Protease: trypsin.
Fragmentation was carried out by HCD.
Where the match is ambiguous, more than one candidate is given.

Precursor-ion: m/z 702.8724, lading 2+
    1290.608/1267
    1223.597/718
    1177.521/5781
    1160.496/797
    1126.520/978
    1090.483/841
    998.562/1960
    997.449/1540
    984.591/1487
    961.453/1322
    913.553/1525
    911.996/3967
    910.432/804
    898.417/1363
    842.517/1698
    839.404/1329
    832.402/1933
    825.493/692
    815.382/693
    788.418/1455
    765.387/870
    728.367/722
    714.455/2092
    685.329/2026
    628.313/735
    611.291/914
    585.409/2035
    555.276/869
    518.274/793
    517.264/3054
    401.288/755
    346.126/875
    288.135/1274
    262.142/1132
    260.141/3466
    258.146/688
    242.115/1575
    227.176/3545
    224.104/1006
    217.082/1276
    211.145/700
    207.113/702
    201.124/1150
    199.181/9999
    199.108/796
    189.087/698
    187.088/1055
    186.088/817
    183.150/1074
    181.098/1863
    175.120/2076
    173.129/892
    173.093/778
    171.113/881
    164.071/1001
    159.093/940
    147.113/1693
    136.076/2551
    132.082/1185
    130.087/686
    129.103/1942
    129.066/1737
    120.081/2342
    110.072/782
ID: ATSFPIASLPADSK
P(correct): 90%
Calculated mass: 1403.7296 Da | Share of listed intensity explained: 15% | Bond coverage: 5 of 13 | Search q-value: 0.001
Peaks accounted for: 120.081: imm. F | 129.103: y1-H2O | 130.087: y1-NH3 | 147.113: y1 | 173.093: b2 | 242.115: b3-H2O | 517.264: y5 | 788.418: y8 | 998.562: y10
Apparently also in the isolation window: TWGGRPENVKAAQEALLLR (3+), giving 175.120: y1 | 288.135: b2 | 401.288: y3 | 585.409: y5 | 714.455: y6 | 842.517: y7 | 898.417: b8 | 913.553: y8 | 984.591: y9